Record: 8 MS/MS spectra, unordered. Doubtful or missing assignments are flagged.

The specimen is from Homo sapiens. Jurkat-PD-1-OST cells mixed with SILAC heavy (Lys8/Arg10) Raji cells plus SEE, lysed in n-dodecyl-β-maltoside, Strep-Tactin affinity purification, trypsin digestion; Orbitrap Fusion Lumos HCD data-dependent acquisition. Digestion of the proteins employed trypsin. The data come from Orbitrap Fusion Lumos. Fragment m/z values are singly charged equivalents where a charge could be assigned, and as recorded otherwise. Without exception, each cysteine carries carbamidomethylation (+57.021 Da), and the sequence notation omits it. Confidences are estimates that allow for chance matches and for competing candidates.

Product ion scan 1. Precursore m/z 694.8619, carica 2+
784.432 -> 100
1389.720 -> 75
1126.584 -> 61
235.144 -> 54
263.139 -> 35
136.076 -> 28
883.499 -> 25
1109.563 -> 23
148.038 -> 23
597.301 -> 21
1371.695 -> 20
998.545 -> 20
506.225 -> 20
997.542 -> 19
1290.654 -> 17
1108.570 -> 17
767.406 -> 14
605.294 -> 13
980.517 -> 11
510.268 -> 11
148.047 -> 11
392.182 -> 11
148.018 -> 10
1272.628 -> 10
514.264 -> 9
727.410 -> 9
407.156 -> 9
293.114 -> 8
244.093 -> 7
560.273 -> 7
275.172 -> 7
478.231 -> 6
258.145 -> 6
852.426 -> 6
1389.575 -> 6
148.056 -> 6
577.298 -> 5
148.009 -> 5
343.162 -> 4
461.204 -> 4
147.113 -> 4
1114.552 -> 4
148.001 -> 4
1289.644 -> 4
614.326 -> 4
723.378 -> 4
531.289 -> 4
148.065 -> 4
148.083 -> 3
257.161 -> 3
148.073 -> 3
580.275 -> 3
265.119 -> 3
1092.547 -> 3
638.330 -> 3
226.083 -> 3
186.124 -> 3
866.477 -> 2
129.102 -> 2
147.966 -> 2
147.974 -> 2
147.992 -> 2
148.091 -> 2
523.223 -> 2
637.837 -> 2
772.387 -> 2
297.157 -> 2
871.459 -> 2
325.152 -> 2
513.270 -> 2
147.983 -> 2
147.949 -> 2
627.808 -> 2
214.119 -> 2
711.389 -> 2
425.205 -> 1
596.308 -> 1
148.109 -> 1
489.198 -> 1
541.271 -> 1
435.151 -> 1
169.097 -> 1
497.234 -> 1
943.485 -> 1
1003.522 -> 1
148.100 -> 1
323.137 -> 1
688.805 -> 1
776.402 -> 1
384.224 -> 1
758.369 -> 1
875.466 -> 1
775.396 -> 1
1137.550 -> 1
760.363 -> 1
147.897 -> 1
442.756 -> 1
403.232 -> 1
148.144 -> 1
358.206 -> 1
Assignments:
y1-H2O	129.102
y1	147.113
y2-H2O	186.124
b2-H2O	226.083
b2	244.093
y3-H2O	257.161
y3-NH3	258.145
y3	275.172
b6-H2O	596.308
y6	605.294
b6	614.326
b7	727.410
y8-NH3	758.369
b8-NH3	767.406
y8	775.396
b8	784.432
b11	1114.552
Proposed sequence: DQSIVALGWSGAGK, probable, 85%

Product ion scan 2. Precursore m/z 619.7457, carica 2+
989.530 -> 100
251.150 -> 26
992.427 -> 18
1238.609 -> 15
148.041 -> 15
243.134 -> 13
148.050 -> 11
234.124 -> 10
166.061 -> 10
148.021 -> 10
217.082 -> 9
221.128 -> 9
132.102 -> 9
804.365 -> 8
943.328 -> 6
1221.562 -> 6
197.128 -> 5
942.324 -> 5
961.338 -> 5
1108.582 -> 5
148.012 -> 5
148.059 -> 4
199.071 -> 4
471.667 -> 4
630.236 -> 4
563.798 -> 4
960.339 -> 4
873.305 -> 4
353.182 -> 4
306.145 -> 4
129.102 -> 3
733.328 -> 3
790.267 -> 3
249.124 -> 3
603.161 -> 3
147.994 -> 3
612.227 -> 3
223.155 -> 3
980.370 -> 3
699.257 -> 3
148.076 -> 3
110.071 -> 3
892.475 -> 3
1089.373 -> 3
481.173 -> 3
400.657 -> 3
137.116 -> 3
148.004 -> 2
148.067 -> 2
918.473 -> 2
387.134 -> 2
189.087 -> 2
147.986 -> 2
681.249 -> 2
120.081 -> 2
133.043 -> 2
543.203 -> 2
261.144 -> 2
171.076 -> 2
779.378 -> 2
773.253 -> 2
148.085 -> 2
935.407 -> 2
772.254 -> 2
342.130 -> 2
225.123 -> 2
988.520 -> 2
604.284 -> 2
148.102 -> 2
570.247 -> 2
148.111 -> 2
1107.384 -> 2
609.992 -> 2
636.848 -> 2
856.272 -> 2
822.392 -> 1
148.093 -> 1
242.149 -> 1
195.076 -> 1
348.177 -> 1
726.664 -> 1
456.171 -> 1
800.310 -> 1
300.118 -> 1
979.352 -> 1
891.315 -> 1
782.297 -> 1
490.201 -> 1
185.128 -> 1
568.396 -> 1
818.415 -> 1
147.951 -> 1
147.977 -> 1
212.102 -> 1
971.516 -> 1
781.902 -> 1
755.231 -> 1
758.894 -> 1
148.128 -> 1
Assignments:
y1	132.102
imm C(cam)	133.043
b2-NH3	195.076
b2	212.102
y2-H2O	243.134
y2	261.144
y3	348.177
b4	456.171
b5	543.203
b6-H2O	612.227
b6	630.236
b7-H2O	772.254
b7	790.267
b8-H2O	873.305
b8	891.315
b9-H2O	960.339
b10-H2O	1089.373
b10	1107.384
Proposed sequence: NPEDSSCTSEI, probable, 90%

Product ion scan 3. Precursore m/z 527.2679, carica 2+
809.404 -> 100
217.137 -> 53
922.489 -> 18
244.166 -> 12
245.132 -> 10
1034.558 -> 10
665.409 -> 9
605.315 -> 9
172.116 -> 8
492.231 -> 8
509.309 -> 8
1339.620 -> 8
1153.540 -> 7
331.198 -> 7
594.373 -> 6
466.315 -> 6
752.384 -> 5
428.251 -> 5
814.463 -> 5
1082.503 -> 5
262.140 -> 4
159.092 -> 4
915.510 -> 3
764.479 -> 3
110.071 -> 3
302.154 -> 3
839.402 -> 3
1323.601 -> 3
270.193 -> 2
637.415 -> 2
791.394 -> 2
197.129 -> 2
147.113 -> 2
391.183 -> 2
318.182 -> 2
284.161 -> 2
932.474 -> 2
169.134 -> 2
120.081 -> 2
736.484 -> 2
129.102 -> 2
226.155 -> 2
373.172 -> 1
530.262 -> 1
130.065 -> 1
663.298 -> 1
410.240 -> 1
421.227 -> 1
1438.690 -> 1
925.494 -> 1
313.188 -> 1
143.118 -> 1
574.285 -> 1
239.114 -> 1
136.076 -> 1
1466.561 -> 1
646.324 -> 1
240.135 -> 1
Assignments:
imm F	120.081
y1-H2O	129.102
y1	147.113
a2	217.137
b2	245.132
y2	262.140
b3	302.154
internal IGF	318.182
y3-H2O	373.172
y3	391.183
y4	492.231
y5	605.315
y6	752.384
y7-H2O	791.394
y7	809.404
y8	922.489
Proposed sequence: MIGFLTEDK, confident, 99%

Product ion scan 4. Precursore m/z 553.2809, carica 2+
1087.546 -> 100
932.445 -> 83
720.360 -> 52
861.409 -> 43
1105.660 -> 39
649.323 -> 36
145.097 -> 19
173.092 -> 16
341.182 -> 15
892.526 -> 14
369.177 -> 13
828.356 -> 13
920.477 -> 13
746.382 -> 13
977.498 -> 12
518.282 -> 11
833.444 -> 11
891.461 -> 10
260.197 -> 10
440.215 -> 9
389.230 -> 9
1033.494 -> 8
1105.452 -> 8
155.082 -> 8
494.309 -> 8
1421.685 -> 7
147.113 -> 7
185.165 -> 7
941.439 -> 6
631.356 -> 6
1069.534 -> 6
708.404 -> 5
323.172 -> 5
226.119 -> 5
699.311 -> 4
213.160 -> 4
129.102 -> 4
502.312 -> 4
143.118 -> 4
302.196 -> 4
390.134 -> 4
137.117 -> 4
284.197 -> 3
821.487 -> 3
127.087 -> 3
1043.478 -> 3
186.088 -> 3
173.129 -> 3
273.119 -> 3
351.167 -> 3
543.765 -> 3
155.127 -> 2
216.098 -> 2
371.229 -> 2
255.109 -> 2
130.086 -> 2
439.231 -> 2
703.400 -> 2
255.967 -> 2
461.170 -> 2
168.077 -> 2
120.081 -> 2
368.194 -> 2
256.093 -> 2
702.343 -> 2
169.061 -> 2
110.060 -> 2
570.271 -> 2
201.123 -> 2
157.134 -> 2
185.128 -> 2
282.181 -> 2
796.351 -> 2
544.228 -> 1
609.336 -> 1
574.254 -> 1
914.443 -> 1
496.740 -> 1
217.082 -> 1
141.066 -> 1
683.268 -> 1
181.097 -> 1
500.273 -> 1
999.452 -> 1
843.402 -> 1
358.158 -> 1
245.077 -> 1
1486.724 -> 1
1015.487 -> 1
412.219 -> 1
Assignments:
y1-H2O	129.102
y1-NH3	130.086
y1	147.113
b2-H2O	168.077
b2-NH3	169.061
b2	186.088
b3-H2O	255.109
b3-NH3	256.093
y2	260.197
b3	273.119
b4-H2O	368.194
b4-NH3	369.177
y3-H2O	371.229
internal MEE	390.134
b5-H2O	439.231
b5-NH3	440.215
internal AMEE	461.170
y4-H2O	500.273
y4	518.282
b6-H2O	570.271
y5	649.323
b7-H2O	699.311
y6	720.360
b8-H2O	828.356
y7	833.444
y8	920.477
b9-H2O	941.439
y9	977.498
Proposed sequence: QGSLAMEELK, confident, 99%

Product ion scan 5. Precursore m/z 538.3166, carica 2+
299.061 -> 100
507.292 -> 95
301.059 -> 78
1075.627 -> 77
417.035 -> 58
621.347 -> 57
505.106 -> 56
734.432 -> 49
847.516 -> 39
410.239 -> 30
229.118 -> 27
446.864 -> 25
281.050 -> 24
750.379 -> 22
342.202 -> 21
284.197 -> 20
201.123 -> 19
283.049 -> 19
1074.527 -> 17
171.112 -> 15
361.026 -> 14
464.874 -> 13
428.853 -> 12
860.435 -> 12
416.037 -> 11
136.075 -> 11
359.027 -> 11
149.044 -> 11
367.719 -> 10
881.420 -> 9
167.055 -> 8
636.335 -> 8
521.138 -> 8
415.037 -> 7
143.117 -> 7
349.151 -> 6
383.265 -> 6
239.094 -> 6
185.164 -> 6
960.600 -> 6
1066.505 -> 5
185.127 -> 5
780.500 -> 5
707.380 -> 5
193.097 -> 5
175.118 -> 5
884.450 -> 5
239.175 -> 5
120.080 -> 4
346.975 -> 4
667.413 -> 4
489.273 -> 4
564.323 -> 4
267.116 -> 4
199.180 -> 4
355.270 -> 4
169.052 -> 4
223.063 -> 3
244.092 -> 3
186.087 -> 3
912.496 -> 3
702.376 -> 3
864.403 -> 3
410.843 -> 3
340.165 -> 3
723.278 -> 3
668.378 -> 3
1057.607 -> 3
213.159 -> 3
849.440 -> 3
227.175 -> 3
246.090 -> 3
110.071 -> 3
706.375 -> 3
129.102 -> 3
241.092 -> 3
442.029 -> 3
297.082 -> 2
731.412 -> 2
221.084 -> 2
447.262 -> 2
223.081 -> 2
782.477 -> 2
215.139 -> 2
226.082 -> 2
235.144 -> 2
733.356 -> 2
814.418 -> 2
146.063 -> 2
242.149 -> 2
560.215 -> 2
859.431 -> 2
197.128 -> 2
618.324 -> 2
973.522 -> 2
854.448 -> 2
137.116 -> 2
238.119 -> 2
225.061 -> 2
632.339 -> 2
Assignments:
imm F	120.080
y1	175.118
a2	201.123
b2	229.118
b3	342.202
y6(2+)	367.719
y4	564.323
y5	621.347
y6	734.432
y7	847.516
y8	960.600
p	1075.627
Proposed sequence: DLLLGFNKR, confident, 99%

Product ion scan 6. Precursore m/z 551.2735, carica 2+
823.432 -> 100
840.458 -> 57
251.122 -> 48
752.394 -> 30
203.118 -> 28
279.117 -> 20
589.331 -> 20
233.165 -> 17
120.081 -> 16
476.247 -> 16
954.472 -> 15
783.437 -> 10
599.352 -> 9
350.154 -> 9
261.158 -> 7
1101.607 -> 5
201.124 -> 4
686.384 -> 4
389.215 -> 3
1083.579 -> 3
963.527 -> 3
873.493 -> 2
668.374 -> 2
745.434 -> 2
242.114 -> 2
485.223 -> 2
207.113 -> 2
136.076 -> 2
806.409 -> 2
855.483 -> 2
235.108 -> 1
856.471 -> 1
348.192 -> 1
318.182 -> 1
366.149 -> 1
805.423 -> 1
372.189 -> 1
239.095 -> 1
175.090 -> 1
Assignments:
imm F	120.081
imm Y	136.076
internal LS	201.124
internal AY-CO	207.113
internal AY	235.108
a2	251.122
y3	261.158
b2	279.117
internal AYL	348.192
b3	350.154
internal MAY	366.149
y4-NH3	372.189
y4	389.215
y5	476.247
y6	589.331
y7	752.394
y8-H2O	805.423
y8-NH3	806.409
y8	823.432
y9	954.472
Proposed sequence: FMAYLSQGGK, confident, 99%

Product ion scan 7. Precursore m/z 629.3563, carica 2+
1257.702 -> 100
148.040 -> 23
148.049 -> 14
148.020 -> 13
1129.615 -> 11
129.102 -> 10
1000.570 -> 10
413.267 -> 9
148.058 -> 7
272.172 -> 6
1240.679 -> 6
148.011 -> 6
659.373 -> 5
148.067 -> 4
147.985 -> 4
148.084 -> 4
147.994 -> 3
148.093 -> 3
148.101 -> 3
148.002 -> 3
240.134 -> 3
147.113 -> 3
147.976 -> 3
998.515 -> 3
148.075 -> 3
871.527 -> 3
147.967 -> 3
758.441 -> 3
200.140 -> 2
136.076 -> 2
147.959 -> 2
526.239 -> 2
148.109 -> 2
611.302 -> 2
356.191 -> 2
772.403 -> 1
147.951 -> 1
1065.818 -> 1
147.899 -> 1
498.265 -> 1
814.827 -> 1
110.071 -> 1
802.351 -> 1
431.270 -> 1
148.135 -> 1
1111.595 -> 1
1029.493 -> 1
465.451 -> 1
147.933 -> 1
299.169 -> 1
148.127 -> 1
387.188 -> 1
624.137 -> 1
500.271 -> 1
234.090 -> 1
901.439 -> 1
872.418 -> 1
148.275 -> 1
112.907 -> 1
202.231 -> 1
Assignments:
y1-H2O	129.102
y1	147.113
b2-H2O	240.134
b3	387.188
b4	500.271
y6	659.373
y7	758.441
y8	871.527
b9	998.515
y9	1000.570
b10	1111.595
y10	1129.615
p	1257.702
Proposed sequence: KEELVAEQALK, possible, 45% or KEELVAEQAIK, possible, 45%
Leucine and isoleucine cannot be told apart here.

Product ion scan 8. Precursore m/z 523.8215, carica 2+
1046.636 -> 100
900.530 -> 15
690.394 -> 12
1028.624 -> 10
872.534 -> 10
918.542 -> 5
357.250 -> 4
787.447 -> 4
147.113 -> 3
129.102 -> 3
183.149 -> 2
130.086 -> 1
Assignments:
y1-H2O	129.102
y1-NH3	130.086
y1	147.113
y3	357.250
b5	690.394
b6	787.447
a7	872.534
b7	900.530
p	1046.636
Proposed sequence: RLEYKPIK, probable, 90%